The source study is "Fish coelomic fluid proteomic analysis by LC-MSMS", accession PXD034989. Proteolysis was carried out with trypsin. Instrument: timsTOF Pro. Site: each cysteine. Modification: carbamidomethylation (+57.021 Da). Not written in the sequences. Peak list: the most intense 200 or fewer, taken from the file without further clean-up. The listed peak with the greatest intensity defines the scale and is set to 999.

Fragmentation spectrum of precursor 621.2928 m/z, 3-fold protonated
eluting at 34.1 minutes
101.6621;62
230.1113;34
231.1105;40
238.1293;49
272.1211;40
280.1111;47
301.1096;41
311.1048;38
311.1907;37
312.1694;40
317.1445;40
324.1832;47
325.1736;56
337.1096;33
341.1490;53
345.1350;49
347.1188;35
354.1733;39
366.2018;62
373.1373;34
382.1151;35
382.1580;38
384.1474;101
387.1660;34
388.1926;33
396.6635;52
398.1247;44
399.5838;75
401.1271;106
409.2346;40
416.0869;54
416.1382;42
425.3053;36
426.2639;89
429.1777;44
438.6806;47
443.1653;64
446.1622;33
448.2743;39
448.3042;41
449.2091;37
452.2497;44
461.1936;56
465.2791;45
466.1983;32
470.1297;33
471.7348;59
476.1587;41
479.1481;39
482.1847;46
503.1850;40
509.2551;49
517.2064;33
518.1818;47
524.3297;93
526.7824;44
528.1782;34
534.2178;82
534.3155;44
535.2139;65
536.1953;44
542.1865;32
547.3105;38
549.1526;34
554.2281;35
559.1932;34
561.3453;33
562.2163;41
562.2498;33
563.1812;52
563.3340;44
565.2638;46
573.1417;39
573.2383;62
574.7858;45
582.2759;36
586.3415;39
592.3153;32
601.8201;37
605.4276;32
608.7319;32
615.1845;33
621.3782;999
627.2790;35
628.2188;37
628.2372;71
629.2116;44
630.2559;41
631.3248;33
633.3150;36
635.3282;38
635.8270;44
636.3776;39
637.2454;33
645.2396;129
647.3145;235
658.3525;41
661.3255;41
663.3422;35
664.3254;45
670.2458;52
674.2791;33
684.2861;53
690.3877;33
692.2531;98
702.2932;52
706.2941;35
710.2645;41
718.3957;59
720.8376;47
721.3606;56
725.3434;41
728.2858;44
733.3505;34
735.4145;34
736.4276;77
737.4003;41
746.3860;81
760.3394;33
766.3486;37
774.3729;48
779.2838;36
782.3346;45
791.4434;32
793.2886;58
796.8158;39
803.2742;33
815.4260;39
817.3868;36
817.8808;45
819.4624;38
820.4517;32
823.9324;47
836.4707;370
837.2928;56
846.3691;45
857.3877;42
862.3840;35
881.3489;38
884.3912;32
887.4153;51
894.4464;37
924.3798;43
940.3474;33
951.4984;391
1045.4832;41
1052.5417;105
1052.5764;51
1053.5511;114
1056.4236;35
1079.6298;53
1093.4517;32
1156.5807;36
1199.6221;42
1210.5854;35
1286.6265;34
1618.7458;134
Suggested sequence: TQSSDGSFTDTNPVIHR
How sure: 0.90
Intensity explained: 16%; Observed mass: 1860.857 Da; Order not shown by the fragments: T1-Q2, S4-S7, T11-N12, V14-R17
Peak assignments: 951.4984 (y8); 836.4707 (y7); 645.2396 (b7-H2O); 1053.5511 (y9 isotope); 1052.5417 (y9); 524.3297 (y4); 718.3957 (y6-NH3); 1199.6221 (y10); 317.1445 (b3); 311.1907 (y5^2); 347.1188 (int. SSDG); 230.1113 (b2); 559.1932 (b6-NH3)